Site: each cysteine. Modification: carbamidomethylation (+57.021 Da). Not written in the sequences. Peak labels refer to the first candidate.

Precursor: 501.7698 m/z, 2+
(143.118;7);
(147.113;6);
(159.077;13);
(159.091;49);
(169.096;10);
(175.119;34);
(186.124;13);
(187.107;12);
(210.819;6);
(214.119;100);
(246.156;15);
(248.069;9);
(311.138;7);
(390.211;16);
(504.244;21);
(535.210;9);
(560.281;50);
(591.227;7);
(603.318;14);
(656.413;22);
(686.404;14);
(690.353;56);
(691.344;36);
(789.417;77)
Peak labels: 175.119 [y1 +R] | 246.156 [y2 +A] | 390.211 [y4 +SG] | 603.318 [y6 +VN] | 690.353 [y7 +S] | 789.417 [y8 +V] | 214.119 [b2 +VN] | 186.124 [a2] | 169.096 [int VS-H2O] | 187.107 [int VS]
Peptide candidates:
#1 VNVSVNSGAR, probability 0.99
Modifications: none
Formula: C40H71N15O15
Calculated mass: 1001.5254 Da
Bond coverage: 6 of 9
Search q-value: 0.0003
Protein match: Acetyl-CoA carboxylase (pod-2, H2L0M0)
Position in protein: 1584-1593
Observed mass: 1001.525 Da
Stretches of unproven order: V1-N2, V5-N6, S7-G8

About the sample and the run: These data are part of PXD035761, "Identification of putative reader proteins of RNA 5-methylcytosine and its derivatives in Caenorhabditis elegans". organism=Caenorhabditis elegans. Protein digestion was performed with trypsin. The instrument was Q Exactive. Processing: isotope clusters collapsed and converted to charge 1; other peaks left as measured.